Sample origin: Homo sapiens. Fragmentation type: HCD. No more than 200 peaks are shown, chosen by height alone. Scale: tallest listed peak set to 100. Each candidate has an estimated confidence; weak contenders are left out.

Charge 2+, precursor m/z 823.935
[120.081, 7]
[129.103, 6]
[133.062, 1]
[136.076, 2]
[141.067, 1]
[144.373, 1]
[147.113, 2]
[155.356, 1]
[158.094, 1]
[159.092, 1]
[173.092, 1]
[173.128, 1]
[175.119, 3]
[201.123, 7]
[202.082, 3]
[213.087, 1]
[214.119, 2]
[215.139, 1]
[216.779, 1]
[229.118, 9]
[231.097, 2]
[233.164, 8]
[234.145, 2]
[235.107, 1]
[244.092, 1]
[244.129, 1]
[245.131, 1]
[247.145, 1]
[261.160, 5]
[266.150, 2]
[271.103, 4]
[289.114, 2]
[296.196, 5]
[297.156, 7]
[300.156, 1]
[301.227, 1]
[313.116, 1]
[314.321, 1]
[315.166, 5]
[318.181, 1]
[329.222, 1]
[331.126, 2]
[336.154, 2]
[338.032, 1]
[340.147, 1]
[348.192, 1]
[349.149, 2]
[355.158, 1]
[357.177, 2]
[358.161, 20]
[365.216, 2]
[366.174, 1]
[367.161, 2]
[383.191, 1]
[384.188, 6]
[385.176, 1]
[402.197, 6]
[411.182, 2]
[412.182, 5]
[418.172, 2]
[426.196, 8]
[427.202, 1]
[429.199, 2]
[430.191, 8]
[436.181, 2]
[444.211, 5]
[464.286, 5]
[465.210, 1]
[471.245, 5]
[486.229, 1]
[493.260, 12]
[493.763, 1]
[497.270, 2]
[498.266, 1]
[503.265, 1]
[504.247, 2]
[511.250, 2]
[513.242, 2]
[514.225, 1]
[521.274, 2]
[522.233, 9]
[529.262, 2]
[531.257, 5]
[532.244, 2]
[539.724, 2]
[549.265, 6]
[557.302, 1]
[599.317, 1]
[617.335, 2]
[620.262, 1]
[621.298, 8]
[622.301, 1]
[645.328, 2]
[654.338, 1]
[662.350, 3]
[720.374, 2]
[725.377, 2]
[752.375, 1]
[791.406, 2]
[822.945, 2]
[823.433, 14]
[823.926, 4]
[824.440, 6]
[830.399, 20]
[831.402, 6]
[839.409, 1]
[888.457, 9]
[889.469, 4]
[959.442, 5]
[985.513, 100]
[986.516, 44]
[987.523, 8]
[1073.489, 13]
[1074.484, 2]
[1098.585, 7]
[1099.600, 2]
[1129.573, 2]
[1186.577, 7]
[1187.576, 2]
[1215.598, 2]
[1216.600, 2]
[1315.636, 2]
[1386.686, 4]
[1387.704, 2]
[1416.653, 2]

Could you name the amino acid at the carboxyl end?
That is lysine (K).

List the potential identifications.
LFSNSLPPAVVGC[Carbamidomethyl]ASK
Reliability: 0.99

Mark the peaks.
y10 985.51
y10 M+1 986.52
y10^2+ 493.26
y9 888.46
y5 522.23
a2 233.16
y6 621.30
y10 M+2 987.52
imm(F) 120.08
internal-NSL-H2O 297.16
internal-SL 201.12
y1-H2O 129.10
internal-SNSL 402.20
b5 549.27
internal-NSL 315.17
b5-H2O 531.26
b2 261.16
internal-PPAVV 464.29
precursor^2+ 823.93
internal-SNS-H2O 271.10
internal-SN 202.08
b6 662.35
y7 720.37
b6-NH3 645.33
internal-SNS 289.11
y1 147.11
internal-PPAV 365.22
y8 791.41
y2 234.15
internal-PPA 266.15
internal-FSNS 436.18
a5 521.27
internal-FSN 349.15
b5-NH3 532.24
y6 M+1 622.30
b3 348.19
y10^2+ M+1 493.76
internal-FS 235.11
y4 465.21
internal-SL-CO 173.13

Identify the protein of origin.
2-amino-3-ketobutyrate coenzyme A ligase, mitochondrial (GCAT, O75600), residues 293 to 308.

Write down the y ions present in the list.
y1, y2, y4, y5, y6, y7, y8, y9 and y10.

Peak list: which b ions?
b2, b3, b5 and b6.